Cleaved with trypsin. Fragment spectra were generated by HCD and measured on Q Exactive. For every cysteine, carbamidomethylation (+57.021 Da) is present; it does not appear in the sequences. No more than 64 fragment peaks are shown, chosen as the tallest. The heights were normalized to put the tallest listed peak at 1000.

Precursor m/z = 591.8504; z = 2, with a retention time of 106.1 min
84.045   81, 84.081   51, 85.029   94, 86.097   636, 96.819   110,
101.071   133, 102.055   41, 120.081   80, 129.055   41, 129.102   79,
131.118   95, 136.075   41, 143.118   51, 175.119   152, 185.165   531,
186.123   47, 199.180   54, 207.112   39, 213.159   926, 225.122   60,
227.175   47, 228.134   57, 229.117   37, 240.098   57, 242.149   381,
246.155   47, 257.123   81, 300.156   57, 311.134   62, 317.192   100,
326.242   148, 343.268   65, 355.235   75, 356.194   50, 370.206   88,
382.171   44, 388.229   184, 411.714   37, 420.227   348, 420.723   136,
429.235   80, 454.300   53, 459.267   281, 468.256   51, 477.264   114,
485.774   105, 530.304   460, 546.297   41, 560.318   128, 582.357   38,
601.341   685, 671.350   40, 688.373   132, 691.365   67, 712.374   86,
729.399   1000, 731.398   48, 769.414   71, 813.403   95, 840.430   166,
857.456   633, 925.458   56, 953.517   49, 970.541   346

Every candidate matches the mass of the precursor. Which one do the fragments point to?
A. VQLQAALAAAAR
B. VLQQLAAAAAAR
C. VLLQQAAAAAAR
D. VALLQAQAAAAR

Answer C: VLLQQAAAAAAR. Matched b and y ions by option: 6 for A, 11 for B, 16 for C and 5 for D.

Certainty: secure
Annotated peaks:
729.40: y8
213.16: b2
601.34: y7
86.10: L/I immonium
857.46: y9
185.17: a2
530.30: y6
242.15: int(LQ)
970.54: y10
459.27: y5
388.23: y4
840.43: y9-17
175.12: y1
326.24: b3
420.72: y9-17^2
101.07: Q immonium
477.26: y10-17^2
485.77: y10^2
317.19: y3
370.21: int(LQQ)
712.37: y8-17
257.12: int(QQ)
84.05: Q-17 immonium
429.24: y9^2
355.24: int(LLQ)
199.18: int(LL-28)
454.30: b4
953.52: y10-17
227.18: int(LL)
246.16: y2
582.36: b5